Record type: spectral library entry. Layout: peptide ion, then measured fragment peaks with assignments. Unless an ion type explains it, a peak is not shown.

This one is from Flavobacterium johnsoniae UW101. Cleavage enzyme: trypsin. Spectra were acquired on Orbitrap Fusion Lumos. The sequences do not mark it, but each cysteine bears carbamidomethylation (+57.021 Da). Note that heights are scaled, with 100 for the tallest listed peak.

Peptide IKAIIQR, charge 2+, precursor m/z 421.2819
(600.3791 100) [y(5)]
(529.3427 20) [y(4)]
(728.4730 14) [y(6)]
(364.7403 10) [y(6)++]
(175.1178 9) [y(1)]
(416.2594 9) [y(3)]
(286.1494 7) [y(2)-NH3]
(356.2276 4) [y(6)-NH3++]
(242.1849 4) [b(2)]
(303.1759 4) [y(2)]
(185.1273 4) [internal-AI]
(399.2334 3) [y(3)-NH3]
(242.1488 3) [internal-IQ]
(313.2213 3) [b(3)]
(583.3539 2) [y(5)-NH3]
(101.0701 2) [Q immonium]
(225.1586 1) [b(2)-NH3]
(200.1379 1) [internal-KA]
(295.2113 1) [b(3)-H2O]
(157.1322 1) [internal-AI-CO]
(298.2117 1) [internal-AII]
P(correct): 0.99

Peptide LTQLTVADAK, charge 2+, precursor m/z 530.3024
(218.1488 100) [y(2)]
(604.3269 93) [y(6)]
(717.4102 79) [y(7)]
(404.2120 74) [y(4)]
(187.1430 62) [a(2)]
(129.1013 54) [y(1)-H2O]
(333.1754 50) [y(3)]
(325.1855 45) [b(3)-H2O]
(147.1118 42) [y(1)]
(845.4677 41) [y(8)]
(215.1378 39) [b(2)]
(828.4432 39) [y(8)-NH3]
(230.1124 35) [internal-TQ]
(503.2797 34) [y(5)]
(197.1273 33) [b(2)-H2O]
(414.2326 32) [y(8)-H2O++]
(343.1958 26) [b(3)]
(201.1222 21) [y(2)-NH3]
(946.5138 21) [y(9)]
(214.1539 15) [internal-QL-CO]
(130.0852 14) [y(1)-NH3]
(827.4583 13) [y(8)-H2O]
(200.1379 12) [y(2)-H2O]
(242.1489 11) [internal-QL]
(699.3967 11) [y(7)-H2O]
P(correct): 0.99

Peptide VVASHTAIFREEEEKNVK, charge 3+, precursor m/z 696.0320
(171.1481 100) [a(2)]
(944.4750 79) [y(16)++]
(199.1430 48) [b(2)]
(796.9130 37) [y(13)++]
(865.4410 29) [y(14)++]
(746.3929 26) [y(6)]
(908.9571 25) [y(15)++]
(630.3206 25) [y(16)+++ 13C]
(935.4708 22) [y(16)-H2O++]
(360.2224 18) [y(3)]
(246.1801 17) [y(2)]
(629.9890 16) [y(16)+++]
(225.0972 15) [internal-SH]
(239.1127 12) [internal-HT]
(857.4318 11) [y(7)-H2O]
(690.3623 10) [prec-NH3+++]
(270.1800 9) [b(3)]
(606.3073 9) [y(15)+++]
(663.0119 9) [y(17)+++]
(397.1812 8) [internal-ASHT]
(788.4032 8) [y(13)-NH3++]
(994.0123 8) [y(17)++]
(296.1329 8) [internal-ASH]
(856.4401 7) [y(14)-H2O++]
(654.3290 7) [y(10)++]
(1592.8253 7) [y(13)]
(171.1117 7) [internal-VA]
(920.9604 7) [b(16)++]
P(correct): 0.99